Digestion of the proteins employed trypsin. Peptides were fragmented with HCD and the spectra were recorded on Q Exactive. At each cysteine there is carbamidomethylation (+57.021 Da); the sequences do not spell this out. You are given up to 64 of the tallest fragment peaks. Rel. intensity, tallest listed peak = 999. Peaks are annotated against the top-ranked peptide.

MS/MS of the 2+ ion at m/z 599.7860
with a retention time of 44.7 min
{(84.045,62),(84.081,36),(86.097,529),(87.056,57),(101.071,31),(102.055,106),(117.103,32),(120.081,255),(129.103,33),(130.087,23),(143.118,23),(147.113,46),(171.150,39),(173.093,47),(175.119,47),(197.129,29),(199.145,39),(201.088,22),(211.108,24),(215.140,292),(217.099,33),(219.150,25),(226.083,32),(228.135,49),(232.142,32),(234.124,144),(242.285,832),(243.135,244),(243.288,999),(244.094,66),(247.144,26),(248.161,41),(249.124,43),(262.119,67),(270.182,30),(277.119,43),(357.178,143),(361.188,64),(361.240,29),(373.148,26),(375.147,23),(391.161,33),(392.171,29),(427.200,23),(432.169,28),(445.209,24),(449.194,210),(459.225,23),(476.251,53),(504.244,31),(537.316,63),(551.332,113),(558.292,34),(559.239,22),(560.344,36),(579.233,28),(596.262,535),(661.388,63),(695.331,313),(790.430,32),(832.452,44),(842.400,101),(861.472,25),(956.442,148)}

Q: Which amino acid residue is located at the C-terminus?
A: That is arginine (R).

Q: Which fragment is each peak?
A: 175.119 y1, 232.142 y2, 392.171 y3, 449.194 y4, 596.262 y5, 695.331 y6, 842.400 y7, 956.442 y8, 243.135 b2, 357.178 b3, 504.244 b4, 375.147 y3-NH3, 432.169 y4-NH3, 579.233 y5-NH3, 215.140 a2, 476.251 a4, 219.150 int(FV-CO), 226.083 int(EN-H2O), 234.124 int(NF-CO), 244.094 int(EN), 247.144 int(FV), 262.119 int(NF), 361.188 int(NFV), 391.161 int(ENF), 84.045 immonium E-H2O, 86.097 immonium L/I, 87.056 immonium N, 102.055 immonium E, 120.081 immonium F

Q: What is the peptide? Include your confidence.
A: LENFVFGCGR
Match probability: 99%

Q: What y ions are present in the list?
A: y1, y2, y3, y4, y5, y6, y7 and y8.